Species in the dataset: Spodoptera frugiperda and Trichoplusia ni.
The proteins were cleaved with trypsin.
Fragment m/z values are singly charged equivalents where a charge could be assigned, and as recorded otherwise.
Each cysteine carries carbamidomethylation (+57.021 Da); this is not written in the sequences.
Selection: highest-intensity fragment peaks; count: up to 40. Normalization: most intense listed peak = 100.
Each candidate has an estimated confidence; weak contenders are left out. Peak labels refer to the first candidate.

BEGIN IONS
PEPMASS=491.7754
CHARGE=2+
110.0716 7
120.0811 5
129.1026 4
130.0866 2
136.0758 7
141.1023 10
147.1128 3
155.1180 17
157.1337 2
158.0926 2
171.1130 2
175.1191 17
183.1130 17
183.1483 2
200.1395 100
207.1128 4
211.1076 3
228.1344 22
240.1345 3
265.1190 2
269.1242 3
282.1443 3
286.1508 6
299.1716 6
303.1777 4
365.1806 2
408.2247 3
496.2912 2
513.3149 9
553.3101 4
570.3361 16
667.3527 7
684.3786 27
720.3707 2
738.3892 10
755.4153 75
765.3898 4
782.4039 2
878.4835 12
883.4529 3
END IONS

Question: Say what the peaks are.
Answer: 175.1191 [y1 +R], 303.1777 [y2 +Q], 513.3149 [y4 +PI], 570.3361 [y5 +G], 684.3786 [y6 +N], 755.4153 [y7 +A], 228.1344 [b2 +NI], 299.1716 [b3 +A], 158.0926 [y1-17], 286.1508 [y2-17], 496.2912 [y4-17], 553.3101 [y5-17], 667.3527 [y6-17], 738.3892 [y7-17], 211.1076 [b2-17], 282.1443 [b3-17], 200.1395 [a2], 269.1242 [int. NGP]

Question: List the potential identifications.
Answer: NIANGPIQR (confidence 0.99)

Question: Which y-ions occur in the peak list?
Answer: y1, y2, y4, y5, y6 and y7.

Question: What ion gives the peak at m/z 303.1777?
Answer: The ion observed at m/z 303.1777 is y2. It represents the last 2 residues (QR), charge 1+.

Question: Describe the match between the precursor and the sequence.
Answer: A theoretical m/z of 491.7751 puts the error at +0.7 ppm.

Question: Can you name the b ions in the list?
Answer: b2 and b3.